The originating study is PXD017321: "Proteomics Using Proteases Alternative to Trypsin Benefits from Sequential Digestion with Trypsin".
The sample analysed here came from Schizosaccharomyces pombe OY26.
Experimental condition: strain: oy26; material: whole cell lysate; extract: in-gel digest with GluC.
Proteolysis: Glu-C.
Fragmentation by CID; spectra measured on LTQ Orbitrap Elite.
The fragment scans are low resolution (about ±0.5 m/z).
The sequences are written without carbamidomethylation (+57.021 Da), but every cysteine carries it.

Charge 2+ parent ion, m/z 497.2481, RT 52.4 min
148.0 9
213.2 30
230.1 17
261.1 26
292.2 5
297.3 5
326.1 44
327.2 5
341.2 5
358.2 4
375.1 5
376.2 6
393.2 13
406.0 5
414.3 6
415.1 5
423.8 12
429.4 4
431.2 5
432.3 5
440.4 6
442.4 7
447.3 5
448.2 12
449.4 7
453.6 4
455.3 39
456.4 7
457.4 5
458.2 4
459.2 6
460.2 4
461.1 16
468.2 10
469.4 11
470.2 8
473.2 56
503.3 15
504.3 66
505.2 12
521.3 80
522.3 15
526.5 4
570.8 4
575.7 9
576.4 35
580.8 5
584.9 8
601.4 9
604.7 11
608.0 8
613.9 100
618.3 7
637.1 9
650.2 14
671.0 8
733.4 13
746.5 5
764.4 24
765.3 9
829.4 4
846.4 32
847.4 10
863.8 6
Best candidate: TKYQPDLE
Chance of being right: 99%
Chemical formula: C44H68N10O16 | Calculated monoisotopic mass: 992.4815 Da | Precursor mass error: +0.2 ppm | From protein: Probable proteasome subunit beta type-2 (pup1, Q09841) | Location: 175-182 | Precursor neutral mass: 992.482 Da | Order not fixed by the main ion series: T1-K2
Assigned peaks: y1 = 148.0, b2-NH3 = 213.2, b2 = 230.1, y2 = 261.1, b3-H2O = 375.1, b3 = 393.2, b7^2 = 423.8, y4 = 473.2, b4-H2O = 503.3, b4-NH3 = 504.3, b4-NH3 iso1 = 505.2, b4 = 521.3, b4 iso1 = 522.3, b5 = 618.3, b6 = 733.4, y6 = 764.4, y6 iso1 = 765.3, b7-NH3 = 829.4, b7 = 846.4, b7 iso1 = 847.4